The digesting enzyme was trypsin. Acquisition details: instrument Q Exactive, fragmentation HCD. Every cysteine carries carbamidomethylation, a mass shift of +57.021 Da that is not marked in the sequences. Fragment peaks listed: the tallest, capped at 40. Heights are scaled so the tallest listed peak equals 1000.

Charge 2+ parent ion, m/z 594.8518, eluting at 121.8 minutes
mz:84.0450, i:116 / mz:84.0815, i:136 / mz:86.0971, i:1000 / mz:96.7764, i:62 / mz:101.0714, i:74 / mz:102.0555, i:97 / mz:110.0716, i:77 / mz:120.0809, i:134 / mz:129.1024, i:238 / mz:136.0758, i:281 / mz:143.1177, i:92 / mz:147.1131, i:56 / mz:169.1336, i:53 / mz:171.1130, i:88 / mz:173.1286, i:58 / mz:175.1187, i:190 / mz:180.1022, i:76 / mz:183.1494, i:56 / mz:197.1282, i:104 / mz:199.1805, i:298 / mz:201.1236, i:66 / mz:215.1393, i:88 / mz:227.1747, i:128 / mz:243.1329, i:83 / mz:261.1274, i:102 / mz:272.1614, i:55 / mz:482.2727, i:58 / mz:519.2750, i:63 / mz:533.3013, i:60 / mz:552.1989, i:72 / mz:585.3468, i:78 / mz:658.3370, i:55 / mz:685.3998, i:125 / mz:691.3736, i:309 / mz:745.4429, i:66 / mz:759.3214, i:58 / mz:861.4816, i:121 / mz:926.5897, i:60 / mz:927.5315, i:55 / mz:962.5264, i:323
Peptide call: unknown
Precursor neutral mass: 1187.689 Da